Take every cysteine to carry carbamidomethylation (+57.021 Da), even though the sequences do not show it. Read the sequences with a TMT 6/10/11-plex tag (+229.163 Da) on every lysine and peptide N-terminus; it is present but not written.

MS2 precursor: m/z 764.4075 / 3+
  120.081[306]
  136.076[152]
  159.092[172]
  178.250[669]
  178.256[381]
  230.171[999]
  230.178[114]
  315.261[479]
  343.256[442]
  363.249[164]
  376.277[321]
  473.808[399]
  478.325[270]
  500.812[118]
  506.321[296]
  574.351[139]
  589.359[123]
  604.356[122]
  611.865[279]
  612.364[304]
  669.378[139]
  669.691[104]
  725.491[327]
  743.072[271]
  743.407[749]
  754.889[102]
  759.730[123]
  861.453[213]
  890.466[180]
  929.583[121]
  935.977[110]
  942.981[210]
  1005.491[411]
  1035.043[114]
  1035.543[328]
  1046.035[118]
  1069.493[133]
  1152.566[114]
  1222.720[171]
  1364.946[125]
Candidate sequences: {"IYM[Oxidation]WDDFEGFPLRK": 0.90}
Modifications: oxidation on M3
Calculated mass: 2290.1862 Da
Backbone bonds with an ion: 6 of 13
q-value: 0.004
From protein: NADH-quinone oxidoreductase subunit C (nuoC, B8FRK5)
Residues: 130-143
Order not fixed by the main ion series: M3-D5, F7-E8, G9-R13
Annotated peaks: {"Imm-F": 120.08, "Imm-Y": 136.08, "Imm-W": 159.09, "tag ion": 230.17, "a1": 315.26, "b1": 343.26, "y4-NH3++": 363.25, "y1": 376.28, "y6++": 473.81, "a2": 478.33, "b2": 506.32, "b3-CH4SO": 589.36, "y8++": 611.87, "y8++ M+1": 612.36, "y9++": 669.38, "y4-NH3": 725.49, "p-CH4SO+++": 743.07, "b5-CH4SO": 890.47, "y6-NH3": 929.58, "b6-CH4SO": 1005.49, "b6": 1069.49, "b7-CH4SO": 1152.57, "y8": 1222.72}

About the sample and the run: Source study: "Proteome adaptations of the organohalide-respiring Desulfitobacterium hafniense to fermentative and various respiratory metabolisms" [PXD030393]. Taxon: Desulfitobacterium hafniense DCB-2. Sample conditions: strain: DCB-2; material: cells; extract: OFF-Gel peptide fraction; fraction: 03. Digestion of the proteins employed trypsin. Which instrument and fragmentation? Orbitrap Fusion Lumos and HCD.